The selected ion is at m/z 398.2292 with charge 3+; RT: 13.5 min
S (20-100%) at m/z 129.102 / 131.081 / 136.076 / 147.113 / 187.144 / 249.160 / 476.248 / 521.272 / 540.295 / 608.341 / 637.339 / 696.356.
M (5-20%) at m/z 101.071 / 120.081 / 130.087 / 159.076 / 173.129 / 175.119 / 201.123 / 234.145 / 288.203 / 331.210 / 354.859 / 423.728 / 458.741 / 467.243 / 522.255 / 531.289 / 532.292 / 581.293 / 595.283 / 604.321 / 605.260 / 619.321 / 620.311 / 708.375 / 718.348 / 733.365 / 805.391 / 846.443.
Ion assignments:
  129.10 y1-18
  540.30 y9(2+)
  476.25 y8(2+)
  147.11 y1
  120.08 immonium F
  234.15 y2
  130.09 y1-17
  846.44 b7
  531.29 y9-18(2+)
  467.24 y8-18(2+)
  423.73 b7(2+)
What it could be:
1. IKGRFDELSK [99%]
Modified residues: none; Calculated monoisotopic mass: 1191.6612 Da; Error: +3.8 ppm; Explained intensity: 46%; Backbone bonds with an ion: 5 of 9; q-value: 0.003; Source protein: Fmu (Sun) domain protein (Celly_2555, F0RIM8); Organism: Cellulophaga lytica; Measured neutral mass: 1191.666 Da; Order taken from the database: G3-E7

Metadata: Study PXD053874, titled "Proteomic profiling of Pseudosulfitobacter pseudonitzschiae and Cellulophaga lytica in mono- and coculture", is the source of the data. Organisms in this study: Cellulophaga lytica and Pseudosulfitobacter pseudonitzschiae. Proteins were subjected to digestion with trypsin. Spectra from Orbitrap Exploris 480, fragmentation method HCD.